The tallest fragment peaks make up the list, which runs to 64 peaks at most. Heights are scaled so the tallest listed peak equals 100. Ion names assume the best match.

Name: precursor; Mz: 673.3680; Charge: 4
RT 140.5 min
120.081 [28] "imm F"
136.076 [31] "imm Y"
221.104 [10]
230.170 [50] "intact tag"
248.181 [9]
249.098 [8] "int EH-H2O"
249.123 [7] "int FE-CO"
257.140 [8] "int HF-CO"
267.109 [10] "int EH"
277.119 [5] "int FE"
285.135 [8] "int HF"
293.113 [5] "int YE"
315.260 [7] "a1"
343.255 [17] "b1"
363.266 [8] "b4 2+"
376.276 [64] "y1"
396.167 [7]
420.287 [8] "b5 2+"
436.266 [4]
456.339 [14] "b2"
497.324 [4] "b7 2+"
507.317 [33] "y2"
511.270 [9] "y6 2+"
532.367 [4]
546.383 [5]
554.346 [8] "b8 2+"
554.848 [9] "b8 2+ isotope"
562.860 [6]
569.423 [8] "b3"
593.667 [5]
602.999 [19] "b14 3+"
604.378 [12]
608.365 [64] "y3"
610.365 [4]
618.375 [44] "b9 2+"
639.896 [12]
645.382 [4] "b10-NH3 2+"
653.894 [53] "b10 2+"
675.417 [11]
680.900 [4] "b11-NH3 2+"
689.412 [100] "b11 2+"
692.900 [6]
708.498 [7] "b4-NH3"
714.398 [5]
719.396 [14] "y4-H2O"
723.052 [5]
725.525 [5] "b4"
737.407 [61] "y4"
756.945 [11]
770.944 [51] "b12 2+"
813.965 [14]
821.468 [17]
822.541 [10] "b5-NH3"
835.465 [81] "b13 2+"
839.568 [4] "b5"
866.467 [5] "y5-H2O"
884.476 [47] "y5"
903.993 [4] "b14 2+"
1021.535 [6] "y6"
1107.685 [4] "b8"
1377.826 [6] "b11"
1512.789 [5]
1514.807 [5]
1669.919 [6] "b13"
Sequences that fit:
1. (tmt)-ILLRNPGNQAAYEHFETMK(tmt), 0.99
Modified residues: a TMT 6/10/11-plex tag on the N-terminus and a TMT 6/10/11-plex tag on K19; Formula: C115[13C]8H194N30[15N]2O33S; Calculated monoisotopic mass: 2689.4416 Da; Matched intensity: 86%; Bond coverage: 17 of 18; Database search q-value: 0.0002; Protein: Vinculin (VCL, P18206); Location: 681-699; Taxon: Homo sapiens; Observed mass: 2689.443 Da; Residues whose order the peaks leave open: P6-G7

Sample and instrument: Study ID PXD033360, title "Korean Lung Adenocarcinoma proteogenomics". Sample organism: Homo sapiens. The sample: material: lung tissue; clinical group: never-smoker lung adenocarcinoma without EGFR or ALK alteration; extract: tryptic peptides, high-pH reversed-phase fraction, global proteome; fraction: 19. The peptides result from digestion with trypsin. Spectra were recorded on Q Exactive using HCD fragmentation.